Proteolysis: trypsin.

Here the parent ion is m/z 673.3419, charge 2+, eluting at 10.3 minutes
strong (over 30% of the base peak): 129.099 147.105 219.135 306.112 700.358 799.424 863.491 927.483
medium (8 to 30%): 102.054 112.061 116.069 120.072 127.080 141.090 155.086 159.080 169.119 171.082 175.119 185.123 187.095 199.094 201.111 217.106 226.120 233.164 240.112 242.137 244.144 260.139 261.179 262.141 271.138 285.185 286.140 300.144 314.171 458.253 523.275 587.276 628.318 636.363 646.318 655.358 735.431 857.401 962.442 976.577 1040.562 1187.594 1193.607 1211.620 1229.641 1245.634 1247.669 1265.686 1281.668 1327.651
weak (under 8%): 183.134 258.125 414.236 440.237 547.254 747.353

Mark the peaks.
175.119 [y1+]; 440.237 [y4+]; 587.276 [y5+]; 700.358 [y6+]; 799.424 [y7+]; 927.483 [y8+]; 1040.562 [y9+]; 1187.594 [y10+]; 306.112 [b3+]; 547.254 [b5+]; 646.318 [b6+]; 523.275 [y5-CH4SO+]; 735.431 [y7-CH4SO+]; 863.491 [y8-CH4SO+]; 628.318 [b6-H2O+]

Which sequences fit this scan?
* SAM[+15.9949]IQVLM[+15.9949]AGHR (high, 99%)